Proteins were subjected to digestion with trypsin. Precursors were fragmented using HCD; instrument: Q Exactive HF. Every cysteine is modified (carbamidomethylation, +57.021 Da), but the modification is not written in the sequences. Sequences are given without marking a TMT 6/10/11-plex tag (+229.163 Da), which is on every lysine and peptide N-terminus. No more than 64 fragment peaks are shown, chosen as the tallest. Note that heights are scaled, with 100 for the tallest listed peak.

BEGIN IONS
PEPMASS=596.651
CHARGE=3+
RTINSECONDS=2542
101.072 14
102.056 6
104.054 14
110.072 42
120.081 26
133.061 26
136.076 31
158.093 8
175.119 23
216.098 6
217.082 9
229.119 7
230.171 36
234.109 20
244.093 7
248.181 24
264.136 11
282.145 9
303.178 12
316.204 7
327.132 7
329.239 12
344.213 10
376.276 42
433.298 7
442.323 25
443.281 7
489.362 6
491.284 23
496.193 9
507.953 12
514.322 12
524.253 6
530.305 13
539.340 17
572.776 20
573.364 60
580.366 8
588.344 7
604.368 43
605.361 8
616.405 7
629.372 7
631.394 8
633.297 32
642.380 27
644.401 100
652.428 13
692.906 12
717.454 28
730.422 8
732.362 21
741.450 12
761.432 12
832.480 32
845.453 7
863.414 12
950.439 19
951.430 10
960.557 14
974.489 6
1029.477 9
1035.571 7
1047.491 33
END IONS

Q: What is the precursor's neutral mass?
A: Neutral mass = 3 × (m/z − 1.00728) = 1786.931 Da.

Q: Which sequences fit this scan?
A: VLMAPPSMVSNEQR
How sure: 99%

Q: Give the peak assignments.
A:
- 175.119: y1
- 303.178: y2
- 633.297: y5
- 732.362: y6
- 863.414: y7
- 950.439: y8
- 1047.491: y9
- 524.253: y9(2+)
- 572.776: y10(2+)
- 329.239: b1
- 442.323: b2
- 573.364: b3
- 644.401: b4
- 741.450: b5
- 158.093: y1-17
- 1029.477: y9-18
- 616.405: a4
- 264.136: internal PPS-18
- 282.145: internal PPS
- 101.072: Q immonium
- 102.056: E immonium
- 104.054: M immonium
- 230.171: whole tag